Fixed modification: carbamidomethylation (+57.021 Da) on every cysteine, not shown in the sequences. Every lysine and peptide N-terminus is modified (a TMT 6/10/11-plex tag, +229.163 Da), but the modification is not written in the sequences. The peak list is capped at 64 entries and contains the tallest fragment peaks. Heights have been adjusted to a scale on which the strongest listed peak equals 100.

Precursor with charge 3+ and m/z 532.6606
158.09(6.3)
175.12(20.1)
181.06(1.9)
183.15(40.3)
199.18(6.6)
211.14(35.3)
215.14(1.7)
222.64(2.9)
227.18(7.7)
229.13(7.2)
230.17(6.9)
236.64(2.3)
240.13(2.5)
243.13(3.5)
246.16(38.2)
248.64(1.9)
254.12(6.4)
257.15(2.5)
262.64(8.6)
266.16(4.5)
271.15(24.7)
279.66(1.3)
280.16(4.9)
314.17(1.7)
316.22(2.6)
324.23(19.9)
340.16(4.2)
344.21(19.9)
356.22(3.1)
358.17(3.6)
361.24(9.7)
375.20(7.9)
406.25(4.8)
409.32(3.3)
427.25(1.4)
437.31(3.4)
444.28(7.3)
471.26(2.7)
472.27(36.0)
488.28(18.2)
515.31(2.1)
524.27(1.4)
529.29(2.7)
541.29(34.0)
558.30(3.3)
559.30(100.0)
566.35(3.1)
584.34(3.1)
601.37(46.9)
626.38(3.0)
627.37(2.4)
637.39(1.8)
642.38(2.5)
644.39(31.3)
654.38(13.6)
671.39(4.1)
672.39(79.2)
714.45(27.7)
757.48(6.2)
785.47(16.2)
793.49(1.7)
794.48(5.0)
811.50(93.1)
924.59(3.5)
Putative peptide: NQSLIPLLLEAR [high, 99%]
Modified residues: only the fixed ones
Molecular formula: C69[13C]4H127N18[15N]O20
Mass error: -0.6 ppm
Share of listed intensity explained: 88%
Cleavages seen: 11 of 11
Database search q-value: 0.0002
Protein's organism: Homo sapiens
Neutral mass: 1594.960 Da
Residues whose order the peaks leave open: none
Identified fragments: y1 at 175.12, y2 at 246.16, y3 at 375.20, y4 at 488.28, y5 at 601.37, y6 at 714.45, y7 at 811.50, y7²⁺ at 406.25, y8 at 924.59, b1 at 344.21, b2 at 472.27, b3 at 559.30, b4 at 672.39, b5 at 785.47, y1-NH3 at 158.09, y2-NH3 at 229.13, y3-NH3 at 358.17, y4-NH3 at 471.26, y5-NH3 at 584.34, y7-H2O at 793.49, y7-NH3 at 794.48, b3-H2O at 541.29, b4-H2O at 654.38, a1 at 316.22, a2 at 444.28, a4 at 644.39, a5 at 757.48, internal IP-CO at 183.15, internal LI-CO at 199.18, internal IP at 211.14, internal LE-CO at 215.14, internal LI at 227.18, internal LE at 243.13, internal LEA at 314.17, internal LIP at 324.23, internal LLE at 356.22, internal LLEA at 427.25, internal LIPL at 437.31, internal PLLLE at 566.35, internal PLLLEA at 637.39, tag ion at 230.17

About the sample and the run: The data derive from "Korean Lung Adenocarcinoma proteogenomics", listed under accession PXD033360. The material is from Homo sapiens. The sample: material: lung tissue; clinical group: never-smoker lung adenocarcinoma without EGFR or ALK alteration; extract: tryptic peptides, high-pH reversed-phase fraction, global proteome; fraction: 16. Digestion was done with trypsin. Acquired on Q Exactive with HCD.